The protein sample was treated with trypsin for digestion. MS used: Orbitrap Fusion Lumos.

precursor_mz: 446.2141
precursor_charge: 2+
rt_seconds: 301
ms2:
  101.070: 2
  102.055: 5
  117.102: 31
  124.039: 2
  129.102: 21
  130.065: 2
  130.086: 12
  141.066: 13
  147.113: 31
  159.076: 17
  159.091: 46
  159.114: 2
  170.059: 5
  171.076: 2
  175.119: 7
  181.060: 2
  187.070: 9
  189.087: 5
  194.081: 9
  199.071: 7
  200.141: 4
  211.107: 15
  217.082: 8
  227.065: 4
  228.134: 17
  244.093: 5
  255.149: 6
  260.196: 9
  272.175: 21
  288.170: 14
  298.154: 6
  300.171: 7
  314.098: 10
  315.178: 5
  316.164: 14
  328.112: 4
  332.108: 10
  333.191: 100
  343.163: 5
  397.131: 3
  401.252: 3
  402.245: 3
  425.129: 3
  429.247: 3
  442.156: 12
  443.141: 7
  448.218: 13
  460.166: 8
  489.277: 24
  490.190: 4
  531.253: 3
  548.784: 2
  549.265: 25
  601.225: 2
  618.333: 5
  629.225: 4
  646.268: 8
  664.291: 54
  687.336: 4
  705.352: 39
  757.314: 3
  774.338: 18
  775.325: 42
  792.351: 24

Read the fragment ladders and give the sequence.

Precursor m/z = 446.2141, charge = 2+, neutral mass = 890.414 Da.

y ions in order from the C-terminus, measured from water plus a proton (19.018):
y1 147.113: +128.095 = K
y2 333.191: +186.078 = W
y3 448.218: +115.027 = D
y4 549.265: +101.047 = T
y5 664.291: +115.026 = D
y6 792.351: +128.060 = Q
Beyond the last y ion, up to the whole peptide (MH+): 99.07 = V

The b-ion series, read from the N-terminus, with a start of 1.007 (one proton):
b2 228.134: +227.127 = a gap that fits A + R, or L/I + N, or Q + V (order open)
b3 343.163: +115.029 = D

We match the spectrum to VQDTDWK, calculated mass 890.413 Da.

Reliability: very strong
Fragment assignments:
101.07 → imm. Q
129.10 → y1-H2O
130.09 → y1-NH3
147.11 → y1
159.09 → imm. W
189.09 → int. DT-CO
199.07 → int. DT-H2O
200.14 → a2
211.11 → b2-NH3
217.08 → int. DT
228.13 → b2
244.09 → int. QD
314.10 → int. DTD-H2O
315.18 → y2-H2O
316.16 → y2-NH3
332.11 → int. DTD
333.19 → y2
343.16 → b3
448.22 → y3
460.17 → int. QDTD
531.25 → y4-H2O
549.27 → y4
664.29 → y5
774.34 → y6-H2O
775.33 → y6-NH3
792.35 → y6